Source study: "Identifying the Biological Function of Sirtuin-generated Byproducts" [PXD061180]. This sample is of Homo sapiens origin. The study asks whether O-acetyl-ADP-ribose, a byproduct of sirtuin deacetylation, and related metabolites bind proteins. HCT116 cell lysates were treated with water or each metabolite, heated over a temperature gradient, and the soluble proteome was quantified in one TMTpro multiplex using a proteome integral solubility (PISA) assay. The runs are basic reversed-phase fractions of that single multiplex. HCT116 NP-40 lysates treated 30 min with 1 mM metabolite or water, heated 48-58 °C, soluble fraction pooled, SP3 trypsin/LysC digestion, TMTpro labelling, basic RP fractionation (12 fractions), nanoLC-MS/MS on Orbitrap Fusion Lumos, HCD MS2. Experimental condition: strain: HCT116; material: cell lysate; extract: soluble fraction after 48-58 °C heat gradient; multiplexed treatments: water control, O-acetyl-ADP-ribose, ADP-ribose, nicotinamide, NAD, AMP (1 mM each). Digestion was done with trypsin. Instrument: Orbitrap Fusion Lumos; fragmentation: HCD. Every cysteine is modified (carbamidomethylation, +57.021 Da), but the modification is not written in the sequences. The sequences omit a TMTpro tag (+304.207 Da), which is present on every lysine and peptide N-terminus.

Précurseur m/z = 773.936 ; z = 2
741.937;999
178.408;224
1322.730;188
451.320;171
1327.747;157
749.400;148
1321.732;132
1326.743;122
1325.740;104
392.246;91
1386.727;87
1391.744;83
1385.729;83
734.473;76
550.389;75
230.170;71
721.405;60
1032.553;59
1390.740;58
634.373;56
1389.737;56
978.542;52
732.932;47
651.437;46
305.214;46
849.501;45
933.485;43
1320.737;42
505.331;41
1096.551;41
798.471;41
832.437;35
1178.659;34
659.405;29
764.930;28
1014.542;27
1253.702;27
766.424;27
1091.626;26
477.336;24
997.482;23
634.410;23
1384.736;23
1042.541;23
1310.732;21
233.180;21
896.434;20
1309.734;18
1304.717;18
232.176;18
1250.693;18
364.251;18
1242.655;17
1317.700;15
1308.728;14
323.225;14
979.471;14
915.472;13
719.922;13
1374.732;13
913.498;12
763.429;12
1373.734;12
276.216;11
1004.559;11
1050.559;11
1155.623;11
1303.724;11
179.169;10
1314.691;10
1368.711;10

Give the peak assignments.
451.320 y1 +K | 550.389 y2 +V | 651.437 y3 +T | 798.471 y4 +M[Oxidation] | 913.498 y5 +D | 1042.541 y6 +E | 1155.623 y7 +I | 392.246 b1 +S | 505.331 b2 +I | 634.373 b3 +E | 749.400 b4 +D | 896.434 b5 +M[Oxidation] | 997.482 b6 +T | 1096.551 b7 +V | 634.410 y3-NH3 | 734.473 y4-CH4SO | 849.501 y5-CH4SO | 978.542 y6-CH4SO | 1091.626 y7-CH4SO | 832.437 b5-CH4SO | 933.485 b6-CH4SO | 979.471 b6-H2O | 1032.553 b7-CH4SO | 364.251 a1 | 477.336 a2 | 721.405 a4 | 741.937 precursor-CH4SO++ | 764.930 precursor-H2O++ | 305.214 cleaved tag

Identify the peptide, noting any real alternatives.
1. SIEDM[Oxidation]TVK (confidence 99%)